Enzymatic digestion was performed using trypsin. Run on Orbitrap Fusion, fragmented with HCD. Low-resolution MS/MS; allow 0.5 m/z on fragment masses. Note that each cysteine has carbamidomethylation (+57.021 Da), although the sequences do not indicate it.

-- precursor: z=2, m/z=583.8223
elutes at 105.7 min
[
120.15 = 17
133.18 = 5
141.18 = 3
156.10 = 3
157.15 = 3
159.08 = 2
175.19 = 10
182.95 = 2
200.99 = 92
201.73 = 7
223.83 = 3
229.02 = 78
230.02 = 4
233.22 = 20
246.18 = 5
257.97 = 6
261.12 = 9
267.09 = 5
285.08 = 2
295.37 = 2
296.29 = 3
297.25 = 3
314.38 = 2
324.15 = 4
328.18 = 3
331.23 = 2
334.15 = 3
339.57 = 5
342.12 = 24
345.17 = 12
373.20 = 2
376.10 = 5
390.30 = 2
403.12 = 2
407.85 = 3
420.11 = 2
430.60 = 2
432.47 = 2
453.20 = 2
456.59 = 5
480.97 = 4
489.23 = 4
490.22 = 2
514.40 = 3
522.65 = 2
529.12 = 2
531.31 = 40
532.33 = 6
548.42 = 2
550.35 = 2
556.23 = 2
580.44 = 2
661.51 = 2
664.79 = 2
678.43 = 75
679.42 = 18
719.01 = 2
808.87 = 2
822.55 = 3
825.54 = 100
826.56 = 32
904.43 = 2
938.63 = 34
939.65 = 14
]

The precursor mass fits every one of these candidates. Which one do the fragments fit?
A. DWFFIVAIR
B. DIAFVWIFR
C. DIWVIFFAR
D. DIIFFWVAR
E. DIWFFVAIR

It is D, DIIFFWVAR. Matches (b and y ions) = 3 for A, 3 for B, 5 for C, 12 for D and 5 for E.

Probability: 0.99
Matched peaks:
imm. F	120.15
imm. W	159.08
y1	175.19
a2	200.99
b2	229.02
y2	246.18
b3-H2O	324.15
y3-NH3	328.18
b3	342.12
y3	345.17
b4	489.23
y4	531.31
y4 13C	532.33
y5	678.43
y5 13C	679.42
b6	822.55
y6	825.54
y6 13C	826.56
y7	938.63
y7 13C	939.65